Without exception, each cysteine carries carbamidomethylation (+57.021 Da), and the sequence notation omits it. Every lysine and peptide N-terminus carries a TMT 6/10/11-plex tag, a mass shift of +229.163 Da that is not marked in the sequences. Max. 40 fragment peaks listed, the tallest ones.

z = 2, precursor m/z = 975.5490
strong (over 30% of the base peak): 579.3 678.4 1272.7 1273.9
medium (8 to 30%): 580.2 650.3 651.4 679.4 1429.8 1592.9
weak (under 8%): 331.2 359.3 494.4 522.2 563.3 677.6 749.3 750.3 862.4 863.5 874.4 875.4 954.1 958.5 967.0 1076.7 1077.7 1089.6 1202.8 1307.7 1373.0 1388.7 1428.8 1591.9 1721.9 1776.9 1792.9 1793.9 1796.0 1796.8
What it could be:
1. EYGVPVTLIGEAVFAR: 0.99
Modifications: only the fixed ones; Cleavages seen: 8 of 15; Neutral mass: 1949.083 Da; Residues whose order the peaks leave open: P5-V6, T7-L8, G10-E11, A12-R16
Peaks accounted for: 331.2 = a_1 | 359.3 = b_1 | 494.4 = a_2 | 522.2 = b_2 | 563.3 = y_5 | 579.3 = b_3 | 580.2 = b_3+i | 650.3 = a_4 | 678.4 = b_4 | 679.4 = b_4+i | 749.3 = y_7 | 862.4 = y_8 | 863.5 = y_8+i | 874.4 = b_6 | 1076.7 = y_10 | 1272.7 = y_12 | 1428.8 = y_14 | 1591.9 = y_15

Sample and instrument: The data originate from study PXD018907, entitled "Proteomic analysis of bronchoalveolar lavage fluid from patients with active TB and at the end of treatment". The sample was prepared from Homo sapiens. Sample details: material: bronchoalveolar lavage fluid supernatant; mixed groups: active TB pretreatment and end of treatment in one TMT set; extract: albumin and IgG depleted, C18 StageTip fractionated peptides; fraction: fraction 7. The peptides result from digestion with trypsin. The instrument was Orbitrap Fusion Lumos, and the fragmentation method was CID. MS2 resolution: low (0.5 m/z tolerance).